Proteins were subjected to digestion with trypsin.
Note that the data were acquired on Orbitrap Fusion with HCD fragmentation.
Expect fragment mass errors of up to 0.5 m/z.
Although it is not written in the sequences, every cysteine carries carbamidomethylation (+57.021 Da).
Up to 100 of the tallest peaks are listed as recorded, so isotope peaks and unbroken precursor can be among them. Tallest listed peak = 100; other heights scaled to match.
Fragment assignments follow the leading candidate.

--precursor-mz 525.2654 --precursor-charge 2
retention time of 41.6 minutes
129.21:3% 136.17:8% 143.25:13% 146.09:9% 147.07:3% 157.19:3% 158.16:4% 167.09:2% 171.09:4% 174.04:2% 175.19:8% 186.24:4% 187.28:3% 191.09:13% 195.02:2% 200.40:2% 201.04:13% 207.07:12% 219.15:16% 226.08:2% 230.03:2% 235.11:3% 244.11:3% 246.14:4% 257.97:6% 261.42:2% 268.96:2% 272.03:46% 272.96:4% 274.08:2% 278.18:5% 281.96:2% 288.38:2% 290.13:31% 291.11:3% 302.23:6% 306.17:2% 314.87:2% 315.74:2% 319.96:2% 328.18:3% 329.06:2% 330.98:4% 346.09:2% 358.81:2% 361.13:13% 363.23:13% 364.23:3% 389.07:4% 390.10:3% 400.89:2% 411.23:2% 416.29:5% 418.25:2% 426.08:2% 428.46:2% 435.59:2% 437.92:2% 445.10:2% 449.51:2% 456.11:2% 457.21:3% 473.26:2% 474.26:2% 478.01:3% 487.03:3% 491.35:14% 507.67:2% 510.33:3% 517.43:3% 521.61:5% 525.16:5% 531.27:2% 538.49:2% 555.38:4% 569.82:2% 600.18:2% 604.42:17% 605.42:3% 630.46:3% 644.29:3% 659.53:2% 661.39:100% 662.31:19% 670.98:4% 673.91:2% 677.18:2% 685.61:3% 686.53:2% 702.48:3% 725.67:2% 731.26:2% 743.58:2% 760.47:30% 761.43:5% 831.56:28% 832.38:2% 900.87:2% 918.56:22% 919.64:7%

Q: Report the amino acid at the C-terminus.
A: Arginine [R].

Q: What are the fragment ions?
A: 157.19 y1-H2O; 158.16 y1-NH3; 175.19 y1; 191.09 a2; 201.04 b2-H2O; 219.15 b2; 272.03 b3-H2O; 290.13 b3; 361.13 a4; 363.23 y3; 364.23 y3 isotope; 418.25 a5; 474.26 y4-NH3; 491.35 y4; 604.42 y5; 605.42 y5 isotope; 661.39 y6; 662.31 y6 isotope; 760.47 y7; 761.43 y7 isotope; 831.56 y8; 832.38 y8 isotope; 918.56 y9; 919.64 y9 isotope

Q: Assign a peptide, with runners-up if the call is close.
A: MSAVGLQGMR (very high)

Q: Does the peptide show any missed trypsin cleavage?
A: Zero missed sites.

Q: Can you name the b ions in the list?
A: b2 and b3.

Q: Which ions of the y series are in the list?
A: y1, y3, y4, y5, y6, y7, y8 and y9.

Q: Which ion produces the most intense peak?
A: For m/z 661.39, the assignment is y6: the last 6 residues (GLQGMR), charge 1+.